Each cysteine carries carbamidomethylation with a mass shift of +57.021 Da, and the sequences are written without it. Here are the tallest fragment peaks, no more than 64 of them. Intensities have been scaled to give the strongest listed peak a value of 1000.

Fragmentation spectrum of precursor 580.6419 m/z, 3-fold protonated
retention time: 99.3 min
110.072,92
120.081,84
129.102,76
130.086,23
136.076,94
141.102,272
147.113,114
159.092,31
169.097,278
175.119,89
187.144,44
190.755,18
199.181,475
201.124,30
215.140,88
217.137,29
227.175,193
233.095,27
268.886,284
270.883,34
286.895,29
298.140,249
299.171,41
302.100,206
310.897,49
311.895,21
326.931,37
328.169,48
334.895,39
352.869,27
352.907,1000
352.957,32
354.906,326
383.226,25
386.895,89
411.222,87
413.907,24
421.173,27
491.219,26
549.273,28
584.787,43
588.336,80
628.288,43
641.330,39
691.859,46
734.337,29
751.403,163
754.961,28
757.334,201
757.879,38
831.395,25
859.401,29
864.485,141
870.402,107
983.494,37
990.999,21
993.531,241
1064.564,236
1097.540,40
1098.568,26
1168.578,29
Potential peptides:
  LIMTLANLIEHSNDR (99%)
Modified residues: none
Monoisotopic mass: 1738.9036 Da
Mass error: +0.2 ppm
Explained intensity: 24%
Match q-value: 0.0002
Precursor neutral mass: 1738.904 Da
Order taken from the database: S12-D14
Annotated peaks:
mz,ion
110.072,immonium H
175.119,y1
199.181,a2
227.175,b2
299.171,internal LAN
491.219,y4
549.273,y9 2+
584.787,y10 2+
628.288,y5
641.330,y11 2+
691.859,y12 2+
757.334,y6
870.402,y7
983.494,y8
1097.540,y9
1168.578,y10

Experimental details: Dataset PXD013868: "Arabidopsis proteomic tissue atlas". Taxonomy: Arabidopsis thaliana. Conditions of this sample: strain: Columbia-0; genotype: wild type. For digestion, trypsin was used. The measurements used Q Exactive HF as the mass spectrometer and HCD for fragmentation.